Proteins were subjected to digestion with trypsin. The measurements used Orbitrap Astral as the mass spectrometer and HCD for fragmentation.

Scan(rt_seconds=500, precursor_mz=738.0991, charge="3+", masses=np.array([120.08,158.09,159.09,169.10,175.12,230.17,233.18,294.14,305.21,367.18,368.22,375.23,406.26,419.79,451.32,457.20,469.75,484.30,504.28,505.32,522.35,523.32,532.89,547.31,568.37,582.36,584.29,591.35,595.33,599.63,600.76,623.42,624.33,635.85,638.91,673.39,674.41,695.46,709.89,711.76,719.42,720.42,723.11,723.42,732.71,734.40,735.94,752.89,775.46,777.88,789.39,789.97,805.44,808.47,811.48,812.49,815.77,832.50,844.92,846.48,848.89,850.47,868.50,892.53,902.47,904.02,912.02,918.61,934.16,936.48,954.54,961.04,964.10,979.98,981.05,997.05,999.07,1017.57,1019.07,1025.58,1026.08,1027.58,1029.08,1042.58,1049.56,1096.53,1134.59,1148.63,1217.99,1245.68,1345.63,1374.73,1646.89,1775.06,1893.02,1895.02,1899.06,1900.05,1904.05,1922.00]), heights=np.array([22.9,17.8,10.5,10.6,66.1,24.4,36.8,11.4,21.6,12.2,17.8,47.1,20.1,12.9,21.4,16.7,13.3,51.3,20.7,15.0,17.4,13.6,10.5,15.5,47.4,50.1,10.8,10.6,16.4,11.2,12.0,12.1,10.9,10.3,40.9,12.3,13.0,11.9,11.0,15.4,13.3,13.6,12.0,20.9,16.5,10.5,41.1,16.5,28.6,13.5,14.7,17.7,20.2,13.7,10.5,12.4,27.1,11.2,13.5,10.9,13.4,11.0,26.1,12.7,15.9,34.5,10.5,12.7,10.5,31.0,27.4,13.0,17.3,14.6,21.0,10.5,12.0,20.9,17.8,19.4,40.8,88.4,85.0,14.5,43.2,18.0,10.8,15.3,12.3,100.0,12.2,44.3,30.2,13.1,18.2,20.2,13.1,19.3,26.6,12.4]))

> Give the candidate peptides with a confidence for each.
* [+304.2071]-TK[+304.2071]EPVIMSTLETVR (confident)

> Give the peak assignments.
175.12 y1 | 375.23 y3 | 504.28 y4 | 805.44 y7 | 936.48 y8 | 1049.56 y9 | 1148.63 y10 | 1245.68 y11 | 1374.73 y12 | 904.02 y13++ | 406.26 b1 | 419.79 b2++ | 484.30 b3++ | 582.36 b5++ | 638.91 b6++ | 158.09 y1-NH3 | 961.04 b12-H2O++ | 305.21 tag ion

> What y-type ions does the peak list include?
y1, y3, y4, y7, y8, y9, y10, y11, y12 and y13.

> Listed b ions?
b1, b2, b3, b5 and b6.

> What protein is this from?
Dystrophin (DMD, P11532), residues 2857 to 2870.